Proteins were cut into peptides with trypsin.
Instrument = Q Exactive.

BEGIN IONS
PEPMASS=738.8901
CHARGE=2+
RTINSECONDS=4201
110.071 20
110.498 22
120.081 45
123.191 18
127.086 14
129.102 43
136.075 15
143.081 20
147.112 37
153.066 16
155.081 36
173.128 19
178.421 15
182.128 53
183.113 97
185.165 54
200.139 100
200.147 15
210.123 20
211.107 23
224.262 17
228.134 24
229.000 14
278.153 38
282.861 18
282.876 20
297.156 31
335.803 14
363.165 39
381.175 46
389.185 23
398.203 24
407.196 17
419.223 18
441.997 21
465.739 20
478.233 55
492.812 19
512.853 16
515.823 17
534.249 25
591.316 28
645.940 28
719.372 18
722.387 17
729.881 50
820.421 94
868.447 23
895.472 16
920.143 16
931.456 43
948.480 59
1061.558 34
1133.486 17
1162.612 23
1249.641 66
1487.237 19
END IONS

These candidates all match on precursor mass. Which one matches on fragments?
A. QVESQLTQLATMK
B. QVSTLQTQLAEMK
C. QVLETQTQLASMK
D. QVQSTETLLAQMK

B, peptide QVSTLQTQLAEMK.

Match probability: 99%
Fragment ions: a2 = 200.14; y7 = 820.42; y11 = 1249.64; y8 = 948.48; y4 = 478.23; prec-H2O++ = 729.88; y1-H2O = 129.10; y8-NH3 = 931.46; y2 = 278.15; y1 = 147.11; y9 = 1061.56; b3-H2O = 297.16; y5 = 591.32; b2 = 228.13; b4-H2O = 398.20; b8-H2O = 868.45; y10 = 1162.61; b2-NH3 = 211.11; y3-H2O = 389.19; y8-H2O++ = 465.74; b2-H2O = 210.12; y6 = 719.37; y3 = 407.20